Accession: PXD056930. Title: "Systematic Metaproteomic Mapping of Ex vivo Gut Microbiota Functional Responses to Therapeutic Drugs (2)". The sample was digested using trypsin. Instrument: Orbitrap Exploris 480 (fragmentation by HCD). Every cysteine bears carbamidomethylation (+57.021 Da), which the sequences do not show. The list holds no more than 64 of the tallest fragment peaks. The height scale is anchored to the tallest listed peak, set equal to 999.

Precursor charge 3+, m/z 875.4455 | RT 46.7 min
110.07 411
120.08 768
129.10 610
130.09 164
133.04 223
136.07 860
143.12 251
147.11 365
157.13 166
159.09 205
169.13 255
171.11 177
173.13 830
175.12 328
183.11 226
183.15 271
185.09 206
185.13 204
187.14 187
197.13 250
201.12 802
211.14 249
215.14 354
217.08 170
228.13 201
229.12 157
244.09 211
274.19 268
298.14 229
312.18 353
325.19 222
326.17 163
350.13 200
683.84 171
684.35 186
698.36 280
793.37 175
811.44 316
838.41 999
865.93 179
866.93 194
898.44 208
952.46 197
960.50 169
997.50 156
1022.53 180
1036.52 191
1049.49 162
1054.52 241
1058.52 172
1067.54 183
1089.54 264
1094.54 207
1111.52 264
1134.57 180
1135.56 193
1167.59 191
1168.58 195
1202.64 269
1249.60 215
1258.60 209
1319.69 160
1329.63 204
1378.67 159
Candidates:
1) RAADAAAAIGEGLQAFCIPGSVADHR (probable, 90%)
Mods: only the fixed ones
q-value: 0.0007
Residues the ladder does not order: R1-A8, G10-E11, C17-I18, P19-G20, S21-D24
What each peak is:
110.07 411 immonium H
120.08 768 immonium F
129.10 610 n/a
130.09 164 n/a
133.04 223 immonium C(cam)
136.07 860 n/a
143.12 251 n/a
147.11 365 n/a
157.13 166 n/a
159.09 205 n/a
169.13 255 n/a
171.11 177 n/a
173.13 830 n/a
175.12 328 y1
183.11 226 n/a
183.15 271 n/a
185.09 206 n/a
185.13 204 n/a
187.14 187 n/a
197.13 250 n/a
201.12 802 n/a
211.14 249 n/a
215.14 354 n/a
217.08 170 n/a
228.13 201 n/a
229.12 157 n/a
244.09 211 int. GEG
274.19 268 n/a
298.14 229 n/a
312.18 353 y2
325.19 222 n/a
326.17 163 n/a
350.13 200 n/a
683.84 171 b15(2+)
684.35 186 y6
698.36 280 b8
793.37 175 n/a
811.44 316 b9
838.41 999 y8
865.93 179 n/a
866.93 194 n/a
898.44 208 y17-18(2+)
952.46 197 n/a
960.50 169 n/a
997.50 156 b11
1022.53 180 n/a
1036.52 191 b12-18
1049.49 162 n/a
1054.52 241 b12
1058.52 172 n/a
1067.54 183 n/a
1089.54 264 n/a
1094.54 207 n/a
1111.52 264 y10
1134.57 180 n/a
1135.56 193 n/a
1167.59 191 b13
1168.58 195 n/a
1202.64 269 n/a
1249.60 215 n/a
1258.60 209 y11
1319.69 160 n/a
1329.63 204 y12
1378.67 159 n/a